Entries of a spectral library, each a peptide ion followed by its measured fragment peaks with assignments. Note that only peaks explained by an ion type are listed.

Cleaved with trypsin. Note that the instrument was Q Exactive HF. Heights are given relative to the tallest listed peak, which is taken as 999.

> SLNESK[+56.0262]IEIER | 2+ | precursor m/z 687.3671
picco 102.055 int. 96 <imm(E)> / picco 173.129 int. 857 <a2+> / picco 175.119 int. 628 <y1+> / picco 183.113 int. 124 <b2-H2O+> /
picco 201.123 int. 351 <b2+> / picco 304.161 int. 126 <y2+> / picco 417.244 int. 149 <y3+> / picco 546.288 int. 530 <y4+> /
picco 659.372 int. 601 <y5+> / picco 843.494 int. 536 <y6+> / picco 930.530 int. 999 <y7+> / picco 1041.556 int. 85 <y8-H2O+> /
picco 1059.561 int. 394 <y8+> / picco 1156.576 int. 111 <y9-NH3+> / picco 1173.606 int. 818 <y9+>
Assignment confidence: 0.90